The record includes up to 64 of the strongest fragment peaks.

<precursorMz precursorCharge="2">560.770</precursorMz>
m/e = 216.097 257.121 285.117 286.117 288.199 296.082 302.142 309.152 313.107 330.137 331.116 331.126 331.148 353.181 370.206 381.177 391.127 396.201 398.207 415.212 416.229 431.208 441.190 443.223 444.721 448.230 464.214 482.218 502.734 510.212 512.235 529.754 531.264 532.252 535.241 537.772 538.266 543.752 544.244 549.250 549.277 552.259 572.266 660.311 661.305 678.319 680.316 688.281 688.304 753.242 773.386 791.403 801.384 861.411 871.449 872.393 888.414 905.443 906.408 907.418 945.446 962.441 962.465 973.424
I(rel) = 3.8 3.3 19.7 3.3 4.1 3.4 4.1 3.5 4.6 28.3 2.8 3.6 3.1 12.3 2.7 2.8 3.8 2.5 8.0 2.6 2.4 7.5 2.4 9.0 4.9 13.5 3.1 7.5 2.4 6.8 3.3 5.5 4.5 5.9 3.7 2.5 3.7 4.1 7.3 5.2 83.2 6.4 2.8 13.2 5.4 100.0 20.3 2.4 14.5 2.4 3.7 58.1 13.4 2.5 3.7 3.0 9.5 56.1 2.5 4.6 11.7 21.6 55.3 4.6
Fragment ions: y2 = 288.20, y3 = 448.23, y4 = 549.28, y5 = 678.32, y6 = 791.40, y6++ = 396.20, y7 = 905.44, y8 = 962.47, b2 = 216.10, b3 = 330.14, b4 = 443.22, b5 = 572.27, y3-NH3 = 431.21, y4-H2O = 531.26, y4-NH3 = 532.25, y5-H2O = 660.31, y5-NH3++ = 331.15, y6-H2O = 773.39, y7-NH3 = 888.41, y8-NH3 = 945.45, b3-NH3 = 313.11, a3 = 302.14, prec-NH3++ = 552.26, int ETC[+57.0215] = 391.13
Peptide call: [+57.0215]-TGNLETC[+57.0215]LR, probability 85%; or something unlisted, probability 15%
Modifications: carbamidomethylation on the N-terminus and carbamidomethylation on C7 | Chemical formula: C44H77N15O17S | Explained intensity: 68% | Bonds covered: 7 of 8 | Residues whose order the peaks leave open: L8-R9

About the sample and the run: This sample is of Rattus norvegicus origin. Sample conditions: material: primary oligodendrocyte culture cells; treatment: anti-PAK1 immunoprecipitation; time: 4 days in vitro; extract: PAK1 immunoprecipitate, in-gel trypsin digest. Enzyme used for proteolysis: trypsin. Note that the instrument was timsTOF Pro.